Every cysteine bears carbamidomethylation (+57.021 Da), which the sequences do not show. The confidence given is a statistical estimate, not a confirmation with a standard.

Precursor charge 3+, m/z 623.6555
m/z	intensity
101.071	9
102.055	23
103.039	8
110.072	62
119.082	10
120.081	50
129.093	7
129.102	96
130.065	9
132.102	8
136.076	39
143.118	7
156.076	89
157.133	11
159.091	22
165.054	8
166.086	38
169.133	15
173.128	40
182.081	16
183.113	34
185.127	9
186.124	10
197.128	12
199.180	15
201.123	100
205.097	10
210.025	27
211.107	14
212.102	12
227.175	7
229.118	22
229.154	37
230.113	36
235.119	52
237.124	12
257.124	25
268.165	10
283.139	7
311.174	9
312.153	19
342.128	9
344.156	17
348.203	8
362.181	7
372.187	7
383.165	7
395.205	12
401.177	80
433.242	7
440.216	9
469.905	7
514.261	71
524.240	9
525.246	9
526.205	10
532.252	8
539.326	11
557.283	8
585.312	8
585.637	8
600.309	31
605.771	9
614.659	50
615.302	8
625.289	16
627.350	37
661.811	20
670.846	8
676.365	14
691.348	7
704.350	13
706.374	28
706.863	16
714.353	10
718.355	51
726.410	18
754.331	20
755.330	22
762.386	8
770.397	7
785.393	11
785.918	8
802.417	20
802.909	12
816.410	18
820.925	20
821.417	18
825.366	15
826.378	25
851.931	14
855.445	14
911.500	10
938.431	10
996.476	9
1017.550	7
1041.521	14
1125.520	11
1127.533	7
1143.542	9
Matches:
  EVTQANGKWEVLIGSTH (high, 99%)
Chemical formula: C82H129N23O27 | Theoretical neutral mass: 1867.9428 Da | Error: +1.0 ppm | Backbone bonds with an ion: 14 of 16 | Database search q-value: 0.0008 | From protein: Syntaxin-binding protein 1 (STXBP1, P61764) | Precursor neutral mass: 1867.945 Da
Annotation:
101.071	immonium Q
102.055	a1
110.072	immonium H
156.076	y1
159.091	immonium W
201.123	a2
211.107	b2-H2O
229.118	b2
257.124	y2
312.153	b3-H2O
344.156	y3
383.165	y4-H2O
401.177	y4
440.216	b4-H2O
514.261	y5
585.312	y10 2+
625.289	b6-H2O
627.350	y6
670.846	y12 2+
706.374	y13 2+
726.410	y7
770.397	y14 2+
820.925	y15 2+
855.445	y8
996.476	b9-H2O
1041.521	y9
1125.520	b10-H2O
1143.542	b10

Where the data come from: Derived from Homo sapiens. Sample conditions: material: prefrontal cortex, sarkosyl-insoluble filament extract; clinical group: FTLD-TDP type C; extract: sarkosyl-insoluble, chymotrypsin digest; fraction: 4. Cleavage enzyme: chymotrypsin. Setup: Q Exactive Plus, HCD.